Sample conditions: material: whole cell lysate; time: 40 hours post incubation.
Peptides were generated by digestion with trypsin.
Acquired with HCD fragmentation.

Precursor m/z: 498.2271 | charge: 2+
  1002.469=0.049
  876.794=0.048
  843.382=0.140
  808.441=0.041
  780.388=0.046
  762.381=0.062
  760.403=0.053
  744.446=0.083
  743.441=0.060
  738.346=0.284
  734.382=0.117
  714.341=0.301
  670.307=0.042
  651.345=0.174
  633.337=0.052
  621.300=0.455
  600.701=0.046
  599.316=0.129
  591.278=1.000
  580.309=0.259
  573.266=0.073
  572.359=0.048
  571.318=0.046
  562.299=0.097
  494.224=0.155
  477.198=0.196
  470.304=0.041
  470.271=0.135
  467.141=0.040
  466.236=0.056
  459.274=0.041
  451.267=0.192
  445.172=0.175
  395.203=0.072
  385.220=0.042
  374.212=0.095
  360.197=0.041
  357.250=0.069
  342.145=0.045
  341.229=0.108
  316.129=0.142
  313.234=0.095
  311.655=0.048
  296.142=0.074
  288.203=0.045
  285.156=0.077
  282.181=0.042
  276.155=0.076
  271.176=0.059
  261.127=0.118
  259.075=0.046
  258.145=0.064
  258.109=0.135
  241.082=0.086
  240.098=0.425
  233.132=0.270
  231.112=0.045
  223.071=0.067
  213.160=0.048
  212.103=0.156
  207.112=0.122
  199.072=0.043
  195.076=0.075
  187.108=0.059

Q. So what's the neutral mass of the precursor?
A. It comes to 994.440 Da, via (m/z − 1.00728) × 2.

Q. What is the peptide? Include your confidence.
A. EQFPW[Dioxidation]EK (0.90)

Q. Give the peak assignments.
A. y2 +EK 276.16, y3 +W[Dioxidation] 494.22, y4 +P 591.28, y4^2 296.14, y5 +F 738.35, b2 +EQ 258.11, y2-18 258.15, y3-17 477.20, y4-18 573.27, b2-18 240.10, b2-17 241.08, PW[Dioxidation]E internal 445.17